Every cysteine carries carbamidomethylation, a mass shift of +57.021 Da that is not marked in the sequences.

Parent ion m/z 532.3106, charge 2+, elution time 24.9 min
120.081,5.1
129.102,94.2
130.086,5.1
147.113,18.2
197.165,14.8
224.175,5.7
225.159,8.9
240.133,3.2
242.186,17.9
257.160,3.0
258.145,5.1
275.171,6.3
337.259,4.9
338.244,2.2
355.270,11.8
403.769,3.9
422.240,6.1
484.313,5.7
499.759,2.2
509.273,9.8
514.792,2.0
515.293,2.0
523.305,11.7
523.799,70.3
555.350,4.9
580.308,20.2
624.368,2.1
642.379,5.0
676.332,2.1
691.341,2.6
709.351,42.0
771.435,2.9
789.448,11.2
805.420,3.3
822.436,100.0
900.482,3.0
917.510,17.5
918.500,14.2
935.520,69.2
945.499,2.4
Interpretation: KLIEASFQK
Assignment confidence: 0.99
PTMs: none
Chemical formula: C49H82N12O14
Precursor error: -0.7 ppm
Bonds covered: 8 of 8
Measured neutral mass: 1062.607 Da
Residues whose order the peaks leave open: none
Ions assigned:
120.08  imm F
129.10  y1-H2O
130.09  y1-NH3
147.11  y1
224.18  b2-H2O
225.16  b2-NH3
242.19  b2
257.16  y2-H2O
258.15  y2-NH3
275.17  y2
337.26  b3-H2O
338.24  b3-NH3
355.27  b3
422.24  y3
484.31  b4
509.27  y4
523.31  p-H2O++
523.80  p-NH3++
555.35  b5
580.31  y5
624.37  b6-H2O
642.38  b6
691.34  y6-H2O
709.35  y6
771.44  b7-H2O
789.45  b7
822.44  y7
900.48  b8-NH3
917.51  b8
918.50  y8-NH3
935.52  y8

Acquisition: Recorded for this sample: run type: standard. Fragmented by HCD. Origin: chemical peptide synthesis.